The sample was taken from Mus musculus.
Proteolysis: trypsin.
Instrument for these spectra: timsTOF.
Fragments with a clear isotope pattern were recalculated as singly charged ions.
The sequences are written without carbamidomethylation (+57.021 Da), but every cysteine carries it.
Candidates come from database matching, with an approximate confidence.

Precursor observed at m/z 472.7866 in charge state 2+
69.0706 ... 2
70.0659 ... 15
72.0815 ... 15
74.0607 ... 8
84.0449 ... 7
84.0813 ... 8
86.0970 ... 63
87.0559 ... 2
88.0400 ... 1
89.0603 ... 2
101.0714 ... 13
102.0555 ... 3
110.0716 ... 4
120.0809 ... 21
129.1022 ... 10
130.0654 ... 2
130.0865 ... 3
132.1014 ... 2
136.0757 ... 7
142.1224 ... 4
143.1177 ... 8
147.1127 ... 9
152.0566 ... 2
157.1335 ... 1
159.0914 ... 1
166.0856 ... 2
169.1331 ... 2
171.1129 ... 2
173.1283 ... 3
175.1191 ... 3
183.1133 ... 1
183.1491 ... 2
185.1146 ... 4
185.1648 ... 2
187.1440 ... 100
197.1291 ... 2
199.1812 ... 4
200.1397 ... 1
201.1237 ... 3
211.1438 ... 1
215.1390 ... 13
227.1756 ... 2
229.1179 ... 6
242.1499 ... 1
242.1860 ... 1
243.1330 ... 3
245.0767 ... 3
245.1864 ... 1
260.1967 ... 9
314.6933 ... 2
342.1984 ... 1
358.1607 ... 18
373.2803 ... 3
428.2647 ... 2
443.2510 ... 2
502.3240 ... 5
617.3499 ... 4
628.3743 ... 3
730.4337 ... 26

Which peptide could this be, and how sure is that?
1) TILDELLK - 0.99

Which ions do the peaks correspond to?
ion	m/z
a1+	74.0607
immonium E-H2O	84.0449
immonium K-NH3	84.0813
immonium L/I	86.0970
immonium D	88.0400
immonium E	102.0555
y1-H2O+	129.1022
y1-NH3+	130.0865
y1+	147.1127
a2+	187.1440
b2-H2O+	197.1291
internal IL-CO	199.1812
internal LD-CO	201.1237
b2+	215.1390
internal IL	227.1756
internal LD	229.1179
y2-H2O+	242.1860
internal EL	243.1330
internal DE	245.0767
y2+	260.1967
internal LDE	358.1607
y3+	373.2803
b4+	443.2510
y4+	502.3240
y5+	617.3499
y6+	730.4337

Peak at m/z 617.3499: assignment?
That's y5+ at m/z 617.3499, in other words the last 5 residues (DELLK), charge 1+.

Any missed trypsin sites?
None present.